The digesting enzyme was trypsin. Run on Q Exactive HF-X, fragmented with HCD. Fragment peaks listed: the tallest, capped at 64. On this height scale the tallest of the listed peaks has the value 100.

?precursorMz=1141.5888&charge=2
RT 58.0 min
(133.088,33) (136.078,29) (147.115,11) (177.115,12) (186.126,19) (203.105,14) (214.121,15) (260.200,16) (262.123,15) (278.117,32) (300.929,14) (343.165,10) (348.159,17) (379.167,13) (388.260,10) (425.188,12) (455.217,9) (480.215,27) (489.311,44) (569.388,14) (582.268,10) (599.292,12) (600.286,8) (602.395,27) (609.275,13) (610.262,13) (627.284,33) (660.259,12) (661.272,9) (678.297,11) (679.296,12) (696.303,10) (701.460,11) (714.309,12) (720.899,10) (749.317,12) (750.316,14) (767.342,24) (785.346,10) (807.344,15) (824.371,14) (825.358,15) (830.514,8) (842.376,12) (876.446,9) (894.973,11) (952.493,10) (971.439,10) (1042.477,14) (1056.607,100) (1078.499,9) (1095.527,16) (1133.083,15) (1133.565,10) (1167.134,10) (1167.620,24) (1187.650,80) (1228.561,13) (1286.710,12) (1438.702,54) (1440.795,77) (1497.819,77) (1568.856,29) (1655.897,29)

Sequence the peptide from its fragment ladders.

Charge 2+ and m/z 1141.5888 put the neutral mass of the precursor at 2281.163 Da.

In the y series, reading runs from the C-terminus and begins at water plus a proton (19.018):
y1 147.115: +128.097 = K
y2 260.200: +113.085 = L/I
y3 388.260: +128.060 = Q
y4 489.311: +101.051 = T
y5 602.395: +113.084 = L/I
y6 701.460: +99.065 = V
y7 830.514: +129.054 = E
y9 1056.607: +226.093 = maybe E + P; order not shown
y10 1187.650: +131.043 = M
y11 1286.710: +99.060 = V
y13 1440.795: +154.085 = maybe G + P; order not shown
y14 1497.819: +57.024 = G
y15 1568.856: +71.037 = A
y16 1655.897: +87.041 = S
Spacing between the final y ion and MH+: 626.27 = a gap (residues unknown)

For the b series, read from the N-terminus and start from a proton (1.007):
b2 203.105: +202.098 = maybe T + T
b4 480.215: +277.110 = maybe N + Y; order not shown
b5 627.284: +147.069 = F
b? 842.376: +215.092 = maybe N + T, or Q + S; order not shown
b? 1095.527: +253.151 = maybe P + R; order not shown

Combined: <gap 202.098><gap 277.110>FSAG<gap 154.085>VM<gap 226.093>EVLTQLK. These steps give only the mass of each gap. Each L may be isoleucine.

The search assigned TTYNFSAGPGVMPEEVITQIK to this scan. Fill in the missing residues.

202.098: TT, 202.095 by calculation
277.110: YN, 277.106 by calculation
154.085: PG, 154.074 by calculation
226.093: PE, 226.095 by calculation
Its calculated mass is 2281.130 Da, and the precursor gives 2281.163.

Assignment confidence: firm, 99%
Labelled peaks: 1056.607 y9, 1187.650 y10, 1497.819 y14, 1440.795 y13, 489.311 y4, 627.284 b5, 278.117 YN internal, 1568.856 y15, 1655.897 y16, 136.078 imm. Y, 602.395 y5, 480.215 b4, 767.342 b7-H2O, 348.159 b3-H2O, 260.200 y2, 1095.527 b11, 262.123 NF internal, 825.358 b8-NH3, 1133.083 parent-NH3++, 824.371 b8-H2O, 203.105 b2, 379.167 TYN internal, 610.262 b5-NH3, 609.275 b5-H2O, 599.292 a5, 842.376 b8, 425.188 YNF internal, 1286.710 y11, 147.115 y1, 701.460 y6, 696.303 b6-H2O, 720.899 y13++, 388.260 y3, 455.217 PEEV internal, 1078.499 b11-NH3, 830.514 y7